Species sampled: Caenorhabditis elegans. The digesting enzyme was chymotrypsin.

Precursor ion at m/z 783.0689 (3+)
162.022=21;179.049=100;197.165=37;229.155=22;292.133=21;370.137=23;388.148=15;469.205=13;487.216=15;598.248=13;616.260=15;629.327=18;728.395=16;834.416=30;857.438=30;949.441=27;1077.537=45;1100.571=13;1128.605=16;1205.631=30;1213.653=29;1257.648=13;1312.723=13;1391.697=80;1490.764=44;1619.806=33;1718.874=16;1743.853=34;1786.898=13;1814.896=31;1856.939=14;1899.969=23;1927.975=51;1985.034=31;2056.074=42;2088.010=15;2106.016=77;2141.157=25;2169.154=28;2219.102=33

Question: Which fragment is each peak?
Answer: [(179.049, "y1"), (292.133, "y2"), (834.416, "y7"), (949.441, "y8"), (1077.537, "y9"), (1205.631, "y10"), (1391.697, "y12"), (1490.764, "y13"), (1619.806, "y14"), (1718.874, "y15"), (2106.016, "y20"), (2219.102, "y21"), (629.327, "b7"), (728.395, "b8"), (857.438, "b9"), (1985.034, "b19"), (2056.074, "b20"), (2169.154, "b21"), (2088.010, "y20-H2O"), (2141.157, "a21")]

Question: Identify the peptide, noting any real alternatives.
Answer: {"KIGGGSEVEVGEKKDRVTDALC[Carbamidomethyl]": 0.99}